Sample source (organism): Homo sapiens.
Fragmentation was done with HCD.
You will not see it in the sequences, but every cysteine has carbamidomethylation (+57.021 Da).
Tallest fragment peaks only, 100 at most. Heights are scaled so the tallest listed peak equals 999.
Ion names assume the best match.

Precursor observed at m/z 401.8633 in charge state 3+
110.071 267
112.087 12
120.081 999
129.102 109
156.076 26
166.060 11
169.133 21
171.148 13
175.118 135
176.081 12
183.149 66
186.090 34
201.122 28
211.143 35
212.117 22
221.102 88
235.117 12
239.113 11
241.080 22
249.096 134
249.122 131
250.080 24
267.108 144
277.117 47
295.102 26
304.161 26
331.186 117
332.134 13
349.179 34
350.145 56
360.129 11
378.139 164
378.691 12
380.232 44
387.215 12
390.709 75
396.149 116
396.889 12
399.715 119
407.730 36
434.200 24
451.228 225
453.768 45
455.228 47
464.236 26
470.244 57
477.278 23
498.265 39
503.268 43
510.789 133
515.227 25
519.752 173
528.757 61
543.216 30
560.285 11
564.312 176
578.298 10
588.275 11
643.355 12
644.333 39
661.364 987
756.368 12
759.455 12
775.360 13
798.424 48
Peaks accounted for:
110.071: Imm-H
112.087: Imm-R-NH3
120.081: Imm-F
175.118: y1
183.149: PL-CO internal
211.143: PL internal
235.117: HP internal
239.113: EH-CO internal
249.096: EH-H2O internal
249.122: a2
267.108: EH internal
277.117: b2
304.161: y2
331.186: y5²⁺
378.139: EEH-H2O internal
390.709: y6-H2O²⁺
396.149: EEH internal
399.715: y6²⁺
434.200: y3-NH3
451.228: y3
455.228: y7-H2O²⁺
464.236: y7²⁺
519.752: y8-H2O²⁺
528.757: y8²⁺
543.216: b4
564.312: y4
643.355: y5-H2O
644.333: y5-NH3
661.364: y5
798.424: y6
Proposed sequence: FEEHPLFER
Probability correct: 0.99
Theoretical neutral mass: 1202.5720 Da; Matched intensity: 80%; Measured neutral mass: 1202.568 Da; Order not shown by the fragments: none